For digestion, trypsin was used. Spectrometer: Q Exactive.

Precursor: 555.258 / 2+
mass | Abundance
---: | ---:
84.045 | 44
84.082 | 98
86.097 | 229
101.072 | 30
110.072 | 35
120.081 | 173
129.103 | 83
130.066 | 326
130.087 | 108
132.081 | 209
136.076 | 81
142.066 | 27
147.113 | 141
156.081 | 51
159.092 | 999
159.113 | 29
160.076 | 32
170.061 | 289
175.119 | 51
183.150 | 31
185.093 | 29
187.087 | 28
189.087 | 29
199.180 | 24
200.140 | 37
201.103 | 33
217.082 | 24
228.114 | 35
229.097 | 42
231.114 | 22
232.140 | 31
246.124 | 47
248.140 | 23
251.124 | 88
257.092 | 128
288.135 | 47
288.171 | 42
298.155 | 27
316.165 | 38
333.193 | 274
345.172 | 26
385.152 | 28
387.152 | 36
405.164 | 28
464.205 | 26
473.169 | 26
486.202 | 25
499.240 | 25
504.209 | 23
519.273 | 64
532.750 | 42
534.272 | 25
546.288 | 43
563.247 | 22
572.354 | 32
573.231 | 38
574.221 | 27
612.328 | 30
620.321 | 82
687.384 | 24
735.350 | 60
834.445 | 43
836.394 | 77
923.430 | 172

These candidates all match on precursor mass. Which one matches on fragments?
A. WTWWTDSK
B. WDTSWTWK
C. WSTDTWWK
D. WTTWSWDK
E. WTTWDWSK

Final answer: C, WSTDTWWK.

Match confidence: 0.99
Fragment ions: [(159.092, "W immonium"), (333.193, "y2"), (923.430, "y7"), (147.113, "y1"), (130.087, "y1-NH3"), (84.082, "K-NH3 immonium"), (129.103, "y1-H2O"), (620.321, "y4"), (836.394, "y6"), (519.273, "y3"), (735.350, "y5"), (246.124, "a2"), (288.135, "TW internal"), (316.165, "y2-NH3"), (573.231, "b5-H2O"), (189.087, "ST internal"), (405.164, "STDT internal"), (217.082, "TD internal"), (504.209, "TDTW internal")]